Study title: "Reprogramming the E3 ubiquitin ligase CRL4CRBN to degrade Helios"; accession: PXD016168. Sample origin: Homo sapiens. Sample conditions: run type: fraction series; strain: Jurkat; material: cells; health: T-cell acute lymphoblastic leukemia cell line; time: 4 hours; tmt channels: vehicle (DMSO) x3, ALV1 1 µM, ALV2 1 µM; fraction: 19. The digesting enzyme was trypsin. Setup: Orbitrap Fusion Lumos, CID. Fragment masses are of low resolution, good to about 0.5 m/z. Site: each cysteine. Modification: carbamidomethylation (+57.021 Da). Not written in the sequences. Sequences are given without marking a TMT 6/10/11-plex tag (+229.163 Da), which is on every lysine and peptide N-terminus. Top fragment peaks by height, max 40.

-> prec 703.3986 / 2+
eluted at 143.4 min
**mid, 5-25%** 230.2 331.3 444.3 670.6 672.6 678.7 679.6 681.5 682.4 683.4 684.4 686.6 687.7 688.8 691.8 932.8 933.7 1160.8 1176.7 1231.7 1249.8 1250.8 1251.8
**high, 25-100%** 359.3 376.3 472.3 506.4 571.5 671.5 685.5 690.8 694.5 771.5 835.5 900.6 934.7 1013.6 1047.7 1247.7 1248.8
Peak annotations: y4 506.4 | y7 835.5 | y8 934.7 | y9 1047.7 | b1 359.3 | b2 472.3 | b3 571.5 | b5 771.5 | b6 900.6 | b7 1013.6 | b8 1160.8 | b9 1231.7 | y3-NH3 376.3 | b4-H2O 682.4 | a1 331.3 | a2 444.3 | prec-H2O^2 694.5
Peptide call: ELVEAELFAR (prob. 0.99)
Mods: only the fixed ones | Molecular formula: C61[13C]4H105N14[15N]O19 | Backbone bonds with an ion: 8 of 9 | From protein: E3 ubiquitin-protein ligase RNF14 (RNF14, Q9UBS8) | Location: 281-290 | Species: Homo sapiens | Neutral mass: 1404.783 Da | Order not fixed by the main ion series: E4-A5